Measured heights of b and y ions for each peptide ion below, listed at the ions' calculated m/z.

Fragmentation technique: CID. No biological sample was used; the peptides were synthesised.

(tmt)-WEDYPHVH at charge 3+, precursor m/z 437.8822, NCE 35
156.077 6 y1
196.606 10 y3^2
245.132 40 y4^2
255.145 7 y2
326.664 66 y5^2
384.177 8 y6^2
392.204 15 y3
416.250 6 b1
489.257 73 y4
529.251 6 b6^2
545.292 12 b2
578.785 4 b7^2
652.320 3 y5
660.319 100 b3
767.347 1 y6
823.382 17 b4

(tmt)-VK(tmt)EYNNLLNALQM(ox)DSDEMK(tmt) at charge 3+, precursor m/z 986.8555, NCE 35
376.276 15 y1
408.273 1 b3^2
489.805 4 b4^2
507.316 11 y2
546.826 6 b5^2
603.848 21 b6^2
614.773 4 y8^2
636.359 17 y3
660.390 38 b7^2
671.315 7 y9^2
686.497 7 b2
706.834 3 y10^2
716.932 25 b8^2
751.386 14 y4
763.855 1 y11^2
773.953 63 b9^2
809.472 100 b10^2
815.539 6 b3
820.397 6 y12^2
838.418 25 y5
866.014 52 b11^2
876.939 3 y13^2
930.043 28 b12^2
933.961 10 y14^2
953.445 31 y6
978.602 6 b4
1003.561 6 b13^2
1061.074 27 b14^2
1072.514 3 y16^2
1092.645 3 b5
1100.480 18 y7
1104.590 6 b15^2
1162.104 14 b16^2
1206.688 4 b6
1226.625 11 b17^2
1228.539 15 y8
1292.145 6 b18^2
1319.772 6 b7
1341.623 13 y9
1412.660 7 y10
1432.856 10 b8
1526.703 6 y11
1546.899 6 b9
1617.937 3 b10
1639.787 1 y12
1731.021 4 b11

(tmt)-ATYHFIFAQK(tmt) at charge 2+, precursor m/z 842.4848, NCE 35
301.207 14 b1
376.276 69 y1
402.255 27 b2
425.226 4 b5^2
481.768 2 b6^2
491.800 1 y6^2
504.334 31 y2
555.303 3 b7^2
560.329 5 y7^2
565.318 43 b3
575.371 41 y3
590.821 1 b8^2
641.861 1 y8^2
654.851 8 b9^2
692.385 10 y9^2
702.377 75 b4
722.440 100 y4
835.524 46 y5
849.446 39 b5
962.530 59 b6
982.592 78 y6
1109.598 35 b7
1119.651 69 y7
1180.635 26 b8
1282.715 22 y8
1308.694 29 b9
1383.762 22 y9

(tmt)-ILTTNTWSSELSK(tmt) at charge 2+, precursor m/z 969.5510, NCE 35
343.254 57 b1
376.276 38 y1
456.338 51 b2
463.308 36 y2
557.386 39 b3
576.392 59 y3
640.838 14 y9^2
658.434 24 b4
705.434 20 y4
741.885 3 y11^2
772.477 43 b5
792.466 35 y5
798.428 5 y12^2
873.524 58 b6
879.498 90 y6
1059.604 23 b7
1065.578 67 y7
1146.636 25 b8
1166.625 50 y8
1233.668 6 b9
1280.668 48 y9
1362.710 48 b10
1381.716 58 y10
1475.794 34 b11
1482.764 95 y11
1562.826 31 b12
1595.848 100 y12